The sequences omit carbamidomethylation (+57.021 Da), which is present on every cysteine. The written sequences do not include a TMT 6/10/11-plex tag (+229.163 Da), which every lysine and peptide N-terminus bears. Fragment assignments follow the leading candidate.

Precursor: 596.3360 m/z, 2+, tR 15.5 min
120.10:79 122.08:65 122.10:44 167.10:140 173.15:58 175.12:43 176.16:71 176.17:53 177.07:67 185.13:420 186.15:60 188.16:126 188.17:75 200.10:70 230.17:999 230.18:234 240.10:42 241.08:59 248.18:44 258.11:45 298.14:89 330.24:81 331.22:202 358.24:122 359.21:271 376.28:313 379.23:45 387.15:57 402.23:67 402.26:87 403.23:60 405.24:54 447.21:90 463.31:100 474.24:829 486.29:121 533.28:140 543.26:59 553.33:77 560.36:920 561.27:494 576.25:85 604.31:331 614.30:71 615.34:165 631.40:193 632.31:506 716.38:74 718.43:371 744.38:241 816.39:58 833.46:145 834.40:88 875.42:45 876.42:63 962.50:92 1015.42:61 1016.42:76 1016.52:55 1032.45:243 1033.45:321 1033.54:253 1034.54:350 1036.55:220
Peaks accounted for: 376.28 [y1], 463.31 [y2], 560.36 [y3], 631.40 [y4], 718.43 [y5], 833.46 [y6], 359.21 [b1], 474.24 [b2], 561.27 [b3], 632.31 [b4], 816.39 [b6], 543.26 [b3-H2O], 614.30 [b4-H2O], 331.22 [a1], 533.28 [a3], 604.31 [a4], 230.17 [intact tag]
Best candidate: EDSAPSK
How sure: 0.99
Could also be: n/a
Calculated mass: 1190.6549 Da | Precursor mass error: +2.2 ppm | Explained intensity: 54% | Cleavages seen: 6 of 6 | Protein: Splicing factor 3A subunit 1 (SF3A1, Q15459) | Measured neutral mass: 1190.657 Da

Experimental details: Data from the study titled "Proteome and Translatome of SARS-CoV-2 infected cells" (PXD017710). Source organism: Homo sapiens. Human cells were infected with SARS-CoV-2 and their proteome and translatome were profiled at 2, 6, 10 and 24 hours after infection. Samples were multiplexed with TMT labelling, with a bridge channel of control sample, and the pooled multiplex was fractionated by high-pH reversed-phase chromatography. Recorded for this sample: run type: fraction series; material: cells; fraction: 1. Digest: trypsin. Fragmentation was carried out by HCD, with Q Exactive HF as the instrument.